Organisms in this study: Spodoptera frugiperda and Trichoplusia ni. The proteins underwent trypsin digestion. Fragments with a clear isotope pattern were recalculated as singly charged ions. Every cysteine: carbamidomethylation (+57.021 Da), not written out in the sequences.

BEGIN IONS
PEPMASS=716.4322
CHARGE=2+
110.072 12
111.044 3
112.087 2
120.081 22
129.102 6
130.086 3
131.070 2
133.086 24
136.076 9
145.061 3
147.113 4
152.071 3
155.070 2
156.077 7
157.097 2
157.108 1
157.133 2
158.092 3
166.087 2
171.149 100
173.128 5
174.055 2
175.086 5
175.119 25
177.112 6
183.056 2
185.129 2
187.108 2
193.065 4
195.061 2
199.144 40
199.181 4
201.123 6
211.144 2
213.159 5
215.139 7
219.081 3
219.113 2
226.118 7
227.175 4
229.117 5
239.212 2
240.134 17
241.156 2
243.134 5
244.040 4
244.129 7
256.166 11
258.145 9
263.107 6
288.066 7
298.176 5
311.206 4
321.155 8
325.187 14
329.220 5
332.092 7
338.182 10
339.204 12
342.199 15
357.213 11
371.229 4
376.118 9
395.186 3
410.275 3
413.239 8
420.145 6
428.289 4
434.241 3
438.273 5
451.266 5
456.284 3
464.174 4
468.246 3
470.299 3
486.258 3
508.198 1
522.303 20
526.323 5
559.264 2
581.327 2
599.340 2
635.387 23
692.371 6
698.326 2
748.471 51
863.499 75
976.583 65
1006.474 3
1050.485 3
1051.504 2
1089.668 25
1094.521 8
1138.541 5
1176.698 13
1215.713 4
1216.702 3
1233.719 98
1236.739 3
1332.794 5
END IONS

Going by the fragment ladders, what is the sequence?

Precursor m/z 716.4322, charge 2+, neutral mass 1430.850 Da.

With water plus a proton (19.018) as the starting point, the y ladder from the C-terminus reads:
y1 175.119: +156.101 = R
y2 338.182: +163.063 = Y
y3 451.266: +113.084 = L/I
y4 522.303: +71.037 = A
y5 635.387: +113.084 = L/I
y6 748.471: +113.084 = L/I
y7 863.499: +115.028 = D
y8 976.583: +113.084 = L/I
y9 1089.668: +113.085 = L/I
y10 1176.698: +87.030 = S
y11 1233.719: +57.021 = G
y12 1332.794: +99.075 = V
Going from the last y ion to the whole peptide (MH+): 99.06 = V

b ions in order from the N-terminus, measured from a proton (1.007):
b2 199.144: +198.137 = maybe V + V
b3 256.166: +57.022 = G
b5 456.284: +200.118 = a gap (could be L/I + S, or T + V, in either order)

Match = VVGSLIDILAIYR, mass (calc.) = 1430.850 Da. The ladders do not distinguish L from I.

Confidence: 99%
Peak assignments: immonium R-NH3 112.087, VG-CO internal 129.102, immonium Y 136.076, GS internal 145.061, VG internal 157.097, y1-H2O 157.108, LA-CO internal 157.133, y1-NH3 158.092, a2 171.149, SL-CO internal 173.128, y1 175.119, LA internal 185.129, b2 199.144, LI-CO internal 199.181, SL internal 201.123, VGS-H2O internal 226.118, LI internal 227.175, ID internal 229.117, GSL-H2O internal 240.134, VGS internal 244.129, b3 256.166, GSL internal 258.145, y2-NH3 321.155, b4-H2O 325.187, y2 338.182, VGSL internal 357.213, GSLI internal 371.229, DILA internal 413.239, a5 428.289, y3-NH3 434.241, b5-H2O 438.273, y3 451.266, b5 456.284, y4 522.303, y5 635.387, y6 748.471, y7 863.499, y8 976.583, y9 1089.668, y10 1176.698, y11-H2O 1215.713, y11-NH3 1216.702, y11 1233.719, y12 1332.794